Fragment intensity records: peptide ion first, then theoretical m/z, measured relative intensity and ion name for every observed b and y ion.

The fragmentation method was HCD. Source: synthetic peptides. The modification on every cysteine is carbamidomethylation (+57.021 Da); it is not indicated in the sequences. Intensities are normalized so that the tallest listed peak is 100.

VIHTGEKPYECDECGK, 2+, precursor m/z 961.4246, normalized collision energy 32
(1709.6895, 7) y14
(1572.6305, 31) y13
(1558.6842, 8) b13
(1471.5828, 33) y12
(1414.5614, 8) y11
(1285.5188, 23) y10
(1157.4238, 96) y9
(1154.5841, 10) b10
(911.8904, 11) y15²⁺
(855.3483, 100) y14²⁺
(786.8189, 13) y13²⁺
(779.8458, 7) b13²⁺
(768.2651, 23) y6
(765.4254, 27) b7
(637.3304, 27) b6
(608.2344, 8) y5
(508.2878, 6) b5
(493.2075, 30) y4
(451.2664, 22) b4
(364.1649, 35) y3
(350.2187, 84) b3
(213.1598, 3) b2
(204.1343, 17) y2
(147.1128, 5) y1

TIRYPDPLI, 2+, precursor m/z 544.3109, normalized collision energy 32
(956.5200, 16) b8
(873.4828, 6) y7
(843.4359, 31) b7
(746.3832, 100) b6
(631.3562, 2) b5
(534.3035, 5) b4
(478.7636, 1) b8²⁺
(422.2216, 17) b7²⁺
(373.6952, 14) b6²⁺
(371.2401, 4) b3
(342.2387, 6) y3
(245.1860, 4) y2
(215.1390, 2) b2
(132.1019, 9) y1

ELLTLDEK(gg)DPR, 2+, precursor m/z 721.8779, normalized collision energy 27
(1200.6219, 10) y9
(1171.5841, 21) b9
(1087.5378, 35) y8
(1056.5571, 2) b8
(986.4902, 24) y7
(873.4061, 33) y6
(814.4193, 2) b7
(758.3792, 10) y5
(685.3767, 2) b6
(657.3566, 2) y10²⁺
(629.3365, 6) y4
(600.8146, 9) y9²⁺
(570.3497, 1) b5
(544.2725, 5) y8²⁺
(493.7487, 2) y7²⁺
(457.2657, 7) b4
(387.1987, 3) y3
(356.2180, 6) b3
(272.1717, 100) y2
(243.1339, 23) b2
(175.1190, 2) y1

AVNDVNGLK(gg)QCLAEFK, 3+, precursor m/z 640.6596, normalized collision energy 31
(1421.7206, 18) y11
(1307.6776, 27) y10
(1137.5721, 46) y8
(895.4342, 86) y7
(875.4330, 83) y14²⁺
(818.4116, 41) y13²⁺
(767.3756, 65) y6
(760.8981, 28) y12²⁺
(711.3639, 43) y11²⁺
(654.3425, 32) y10²⁺
(625.8317, 11) y9²⁺
(607.3450, 26) y5
(569.2897, 40) y8²⁺
(499.2511, 6) b5
(494.2609, 53) y4
(423.2238, 29) y3
(400.1827, 24) b4
(294.1812, 67) y2
(285.1557, 15) b3
(171.1128, 100) b2
(147.1128, 39) y1

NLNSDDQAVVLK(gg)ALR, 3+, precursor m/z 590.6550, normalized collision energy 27
(1226.7216, 6) y10
(1169.5797, 6) b11
(1111.6946, 5) y9
(983.6360, 31) y8
(957.4272, 7) b9
(912.5989, 43) y7
(858.3588, 20) b8
(828.4574, 5) y14²⁺
(813.5305, 100) y6
(787.3217, 7) b7
(771.9153, 69) y13²⁺
(714.8939, 30) y12²⁺
(714.4621, 72) y5
(706.3624, 13) b12²⁺
(671.3779, 9) y11²⁺
(659.2631, 5) b6
(601.3780, 47) y4
(456.8031, 4) y7²⁺
(407.2689, 19) y6²⁺
(359.2401, 31) y3
(357.7347, 18) y5²⁺
(342.1772, 4) b3
(301.1927, 4) y4²⁺
(288.2030, 15) y2
(228.1343, 43) b2
(175.1190, 19) y1

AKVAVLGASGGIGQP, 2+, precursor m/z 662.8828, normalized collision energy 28
(1209.6949, 46) b14
(1081.6365, 20) b13
(1024.6150, 33) b12
(955.5208, 1) y11
(911.5309, 27) b11
(856.4523, 6) y10
(854.5094, 5) b10
(797.4880, 7) b9
(743.3682, 5) y9
(710.4559, 15) b8
(639.4188, 7) b7
(627.3643, 1) y14²⁺
(615.3097, 3) y7
(605.3511, 24) b14²⁺
(582.3973, 25) b6
(541.3218, 6) b13²⁺
(512.8111, 6) b12²⁺
(469.3133, 25) b5
(456.2691, 6) b11²⁺
(427.7584, 1) b10²⁺
(414.2347, 1) y4
(370.2449, 10) b4
(301.1506, 7) y3
(299.2078, 5) b3
(244.1292, 4) y2
(200.1394, 8) b2
(116.0706, 100) y1

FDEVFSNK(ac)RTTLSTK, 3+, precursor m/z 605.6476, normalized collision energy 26
(834.4336, 59) y14²⁺
(776.9201, 89) y13²⁺
(712.3988, 50) y12²⁺
(662.8646, 100) y11²⁺
(589.3304, 25) y10²⁺
(545.8144, 4) y9²⁺
(491.2137, 6) b4
(392.1452, 20) b3
(335.1925, 2) y3
(263.1026, 25) b2
(147.1128, 2) y1

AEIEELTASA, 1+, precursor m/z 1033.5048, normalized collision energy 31
(857.4251, 6) b8
(786.3880, 17) b7
(685.3403, 20) b6
(572.2562, 99) b5
(462.2558, 7) y5
(443.2137, 100) b4
(349.1718, 5) y4
(314.1711, 95) b3
(248.1241, 6) y3
(201.0870, 97) b2
(177.0870, 14) y2